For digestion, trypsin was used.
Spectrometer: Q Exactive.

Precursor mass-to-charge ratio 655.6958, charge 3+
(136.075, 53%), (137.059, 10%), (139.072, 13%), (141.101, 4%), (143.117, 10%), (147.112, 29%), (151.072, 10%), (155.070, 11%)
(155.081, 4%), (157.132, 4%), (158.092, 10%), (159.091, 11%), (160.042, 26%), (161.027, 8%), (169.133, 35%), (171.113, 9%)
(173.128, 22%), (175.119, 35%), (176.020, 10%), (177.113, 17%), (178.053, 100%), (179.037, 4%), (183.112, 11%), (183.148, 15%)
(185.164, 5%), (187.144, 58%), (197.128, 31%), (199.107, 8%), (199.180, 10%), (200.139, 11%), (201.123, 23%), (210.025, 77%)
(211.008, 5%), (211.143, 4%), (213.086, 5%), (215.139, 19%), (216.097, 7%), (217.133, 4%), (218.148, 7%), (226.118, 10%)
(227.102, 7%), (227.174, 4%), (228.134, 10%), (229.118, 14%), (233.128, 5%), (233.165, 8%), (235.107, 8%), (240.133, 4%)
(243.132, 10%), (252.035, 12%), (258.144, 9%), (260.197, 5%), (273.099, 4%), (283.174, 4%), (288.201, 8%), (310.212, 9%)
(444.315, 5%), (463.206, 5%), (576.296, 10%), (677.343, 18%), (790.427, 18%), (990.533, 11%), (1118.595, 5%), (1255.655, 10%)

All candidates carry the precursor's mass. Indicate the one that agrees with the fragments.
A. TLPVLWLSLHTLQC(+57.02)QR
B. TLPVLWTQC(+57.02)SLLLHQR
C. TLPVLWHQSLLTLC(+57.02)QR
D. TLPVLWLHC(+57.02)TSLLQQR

TLPVLWHQSLLTLC(+57.02)QR, choice C. The b and y ions that match come to 4 for A, 3 for B, 9 for C and 3 for D.

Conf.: 0.99
Labelled peaks:
ion	m/z
y(1)-NH3	158.092
imm W	159.091
y(1)	175.119
a(2)	187.144
b(2)-H2O	197.128
b(2)	215.139
int LPV	310.212
y(3)	463.206
y(4)	576.296
y(5)	677.343
y(6)	790.427
y(8)	990.533
y(9)	1118.595
y(10)	1255.655